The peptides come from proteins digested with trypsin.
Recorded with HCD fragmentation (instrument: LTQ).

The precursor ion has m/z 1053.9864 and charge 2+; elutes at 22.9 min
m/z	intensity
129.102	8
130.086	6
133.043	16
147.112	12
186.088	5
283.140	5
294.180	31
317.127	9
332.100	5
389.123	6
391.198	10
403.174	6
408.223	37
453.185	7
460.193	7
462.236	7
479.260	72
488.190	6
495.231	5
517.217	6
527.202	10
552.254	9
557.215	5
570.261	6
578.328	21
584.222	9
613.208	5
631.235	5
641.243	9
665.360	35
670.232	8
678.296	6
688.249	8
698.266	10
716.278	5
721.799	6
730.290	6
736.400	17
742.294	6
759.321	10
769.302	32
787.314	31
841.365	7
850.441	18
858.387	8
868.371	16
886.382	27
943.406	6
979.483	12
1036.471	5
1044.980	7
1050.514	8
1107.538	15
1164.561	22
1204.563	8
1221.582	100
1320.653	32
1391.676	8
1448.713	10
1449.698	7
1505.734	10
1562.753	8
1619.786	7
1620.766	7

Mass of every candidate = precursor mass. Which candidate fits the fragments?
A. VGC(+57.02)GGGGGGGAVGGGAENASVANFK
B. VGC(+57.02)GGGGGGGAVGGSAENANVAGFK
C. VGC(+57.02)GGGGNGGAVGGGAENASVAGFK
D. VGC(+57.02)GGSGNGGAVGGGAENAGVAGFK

VGC(+57.02)GGGGGGGAVGGGAENASVANFK, choice A. The b and y ion matches total 24 for A, 17 for B, 13 for C and 4 for D.

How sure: high, 98%
Marked peaks: {"a2": 129.102, "y1-17": 130.086, "immonium C(cam)": 133.043, "y1": 147.112, "int. NA": 186.088, "y2": 294.180, "b3": 317.127, "int. GC(+57.02)GG": 332.100, "y3-17": 391.198, "y3": 408.223, "a6": 460.193, "y4-17": 462.236, "y4": 479.260, "b6": 488.190, "b7-18": 527.202, "y5": 578.328, "b8-18": 584.222, "b9-18": 641.243, "y6": 665.360, "b10-18": 698.266, "b10": 716.278, "y7": 736.400, "a11": 759.321, "b11-18": 769.302, "b11": 787.314, "y8": 850.441, "a12": 858.387, "b12-18": 868.371, "b12": 886.382, "b13": 943.406, "y9": 979.483, "precursor-18^2+": 1044.980, "y10": 1050.514, "y11": 1107.538, "y12": 1164.561, "y13-17": 1204.563, "y13": 1221.582, "y14": 1320.653, "y16": 1448.713, "y17": 1505.734, "y18": 1562.753, "y19": 1619.786}